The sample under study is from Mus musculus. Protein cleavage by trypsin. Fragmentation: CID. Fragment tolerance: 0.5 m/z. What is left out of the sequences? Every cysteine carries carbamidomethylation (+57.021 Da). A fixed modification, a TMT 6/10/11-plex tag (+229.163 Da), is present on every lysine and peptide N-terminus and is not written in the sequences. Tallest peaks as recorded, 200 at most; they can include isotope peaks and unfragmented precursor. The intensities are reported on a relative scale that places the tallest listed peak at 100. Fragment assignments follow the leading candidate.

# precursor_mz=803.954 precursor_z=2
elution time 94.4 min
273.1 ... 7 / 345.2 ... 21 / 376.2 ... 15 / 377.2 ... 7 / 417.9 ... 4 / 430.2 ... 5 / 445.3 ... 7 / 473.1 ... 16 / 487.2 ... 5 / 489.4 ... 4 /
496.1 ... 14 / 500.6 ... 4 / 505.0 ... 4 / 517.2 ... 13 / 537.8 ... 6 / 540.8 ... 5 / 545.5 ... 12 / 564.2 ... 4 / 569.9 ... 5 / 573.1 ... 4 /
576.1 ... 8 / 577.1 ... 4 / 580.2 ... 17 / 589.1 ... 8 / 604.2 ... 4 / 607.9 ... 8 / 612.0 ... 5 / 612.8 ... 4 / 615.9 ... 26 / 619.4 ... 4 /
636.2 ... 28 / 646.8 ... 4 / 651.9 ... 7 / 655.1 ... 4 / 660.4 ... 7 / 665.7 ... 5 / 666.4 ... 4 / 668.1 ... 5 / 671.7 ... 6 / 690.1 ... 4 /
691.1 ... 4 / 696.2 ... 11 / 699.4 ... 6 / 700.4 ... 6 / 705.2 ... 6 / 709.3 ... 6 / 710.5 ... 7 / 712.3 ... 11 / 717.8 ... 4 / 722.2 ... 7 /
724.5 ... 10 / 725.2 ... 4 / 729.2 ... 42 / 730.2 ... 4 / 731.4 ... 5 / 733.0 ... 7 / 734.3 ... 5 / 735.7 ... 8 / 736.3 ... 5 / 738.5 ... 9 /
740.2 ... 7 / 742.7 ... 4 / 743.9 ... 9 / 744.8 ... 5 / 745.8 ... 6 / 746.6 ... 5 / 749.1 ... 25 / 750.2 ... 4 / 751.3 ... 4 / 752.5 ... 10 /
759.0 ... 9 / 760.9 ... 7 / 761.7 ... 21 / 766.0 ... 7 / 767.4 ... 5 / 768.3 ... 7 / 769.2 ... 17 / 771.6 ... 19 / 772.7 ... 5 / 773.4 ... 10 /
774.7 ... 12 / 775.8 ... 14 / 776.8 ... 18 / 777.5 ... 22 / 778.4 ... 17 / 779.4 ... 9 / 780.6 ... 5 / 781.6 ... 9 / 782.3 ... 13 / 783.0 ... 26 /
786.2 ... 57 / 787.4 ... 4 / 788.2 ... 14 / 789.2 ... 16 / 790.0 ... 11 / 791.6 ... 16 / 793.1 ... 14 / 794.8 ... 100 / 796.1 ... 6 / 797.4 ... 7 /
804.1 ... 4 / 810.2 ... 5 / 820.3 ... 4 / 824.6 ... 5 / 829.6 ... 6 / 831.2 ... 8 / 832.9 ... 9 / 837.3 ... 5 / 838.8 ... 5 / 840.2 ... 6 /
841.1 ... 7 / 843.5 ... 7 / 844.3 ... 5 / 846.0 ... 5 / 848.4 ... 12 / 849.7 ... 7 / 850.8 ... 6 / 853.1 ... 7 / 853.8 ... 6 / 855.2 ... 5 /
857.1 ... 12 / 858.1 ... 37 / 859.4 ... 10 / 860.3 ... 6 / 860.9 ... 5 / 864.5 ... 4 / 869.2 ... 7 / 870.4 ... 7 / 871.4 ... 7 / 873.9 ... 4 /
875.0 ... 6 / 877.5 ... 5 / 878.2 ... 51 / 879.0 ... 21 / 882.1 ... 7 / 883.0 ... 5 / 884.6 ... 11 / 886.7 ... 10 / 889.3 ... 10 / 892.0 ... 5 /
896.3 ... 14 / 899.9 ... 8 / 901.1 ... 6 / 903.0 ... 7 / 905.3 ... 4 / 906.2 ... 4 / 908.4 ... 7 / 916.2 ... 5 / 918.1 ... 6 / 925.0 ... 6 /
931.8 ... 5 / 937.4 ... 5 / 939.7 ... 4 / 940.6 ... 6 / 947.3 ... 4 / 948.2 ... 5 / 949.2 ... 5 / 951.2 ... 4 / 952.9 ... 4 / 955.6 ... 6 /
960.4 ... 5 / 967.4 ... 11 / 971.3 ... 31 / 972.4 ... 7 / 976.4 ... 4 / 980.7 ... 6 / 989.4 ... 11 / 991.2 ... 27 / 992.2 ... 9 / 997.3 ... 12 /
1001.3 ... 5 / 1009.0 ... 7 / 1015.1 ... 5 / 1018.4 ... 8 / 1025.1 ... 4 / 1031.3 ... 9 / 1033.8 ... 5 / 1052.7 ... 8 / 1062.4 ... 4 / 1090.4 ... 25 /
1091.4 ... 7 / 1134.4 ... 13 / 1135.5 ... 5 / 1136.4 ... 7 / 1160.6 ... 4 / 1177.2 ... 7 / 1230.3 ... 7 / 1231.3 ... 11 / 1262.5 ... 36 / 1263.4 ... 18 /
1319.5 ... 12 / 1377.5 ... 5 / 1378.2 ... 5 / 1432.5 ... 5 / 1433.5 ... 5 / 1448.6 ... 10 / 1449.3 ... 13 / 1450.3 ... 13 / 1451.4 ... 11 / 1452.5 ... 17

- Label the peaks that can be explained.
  {"794.8": "precursor-18^2", "878.2": "b5", "729.2": "y7", "858.1": "y8", "1262.5": "y11", "971.3": "y9", "636.2": "b3", "991.2": "b6", "615.9": "y6", "1090.4": "b7", "749.1": "b4", "879.0": "b5 isotope", "345.2": "b1", "1263.4": "y11 isotope", "473.1": "b2", "517.2": "y5", "1134.4": "y10", "1319.5": "b10", "992.2": "b6 isotope", "1091.4": "b7 isotope", "972.4": "y9 isotope", "1433.5": "b11 isotope", "1135.5": "y10 isotope", "1432.5": "b11", "750.2": "b4 isotope", "730.2": "y7 isotope"}

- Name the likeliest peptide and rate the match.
  DQYLELVSAALR
How sure: confident, 99%
Other candidates: none

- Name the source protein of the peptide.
  Nitric oxide-associated protein 1 (Noa1, Q9JJG9), residues 200 to 211.

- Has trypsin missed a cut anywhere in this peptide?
  It has none.

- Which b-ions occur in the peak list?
  b1, b2, b3, b4, b5, b6, b7, b10 and b11.